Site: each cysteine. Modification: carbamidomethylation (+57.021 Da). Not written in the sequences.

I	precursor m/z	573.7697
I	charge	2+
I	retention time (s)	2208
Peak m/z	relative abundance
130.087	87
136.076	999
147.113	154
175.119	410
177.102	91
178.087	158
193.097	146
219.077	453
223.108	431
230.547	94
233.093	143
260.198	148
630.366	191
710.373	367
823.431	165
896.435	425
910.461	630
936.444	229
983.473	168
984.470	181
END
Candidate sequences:
#1 YSADGTYELK 99%
Modified residues: none | Molecular formula: C51H75N11O19 | Intensity explained: 55% | Bonds covered: 5 of 9 | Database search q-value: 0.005 | Precursor neutral mass: 1145.525 Da | Termini: one end was not made by the enzyme
Annotation:
- 130.09: y1-NH3
- 136.08: imm Y
- 147.11: y1
- 223.11: a2
- 233.09: b2-H2O
- 260.20: y2
- 710.37: y6
- 896.44: y8
- 983.47: y9
- 984.47: y9 M+1

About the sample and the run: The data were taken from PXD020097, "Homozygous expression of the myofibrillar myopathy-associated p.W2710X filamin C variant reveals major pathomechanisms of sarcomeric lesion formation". The sample originates from Mus musculus. Experimental condition: material: soleus muscle fiber sarcoplasm, laser-microdissected; extract: tryptic digest. Enzyme used for proteolysis: trypsin. What were the spectra measured on? Q Exactive.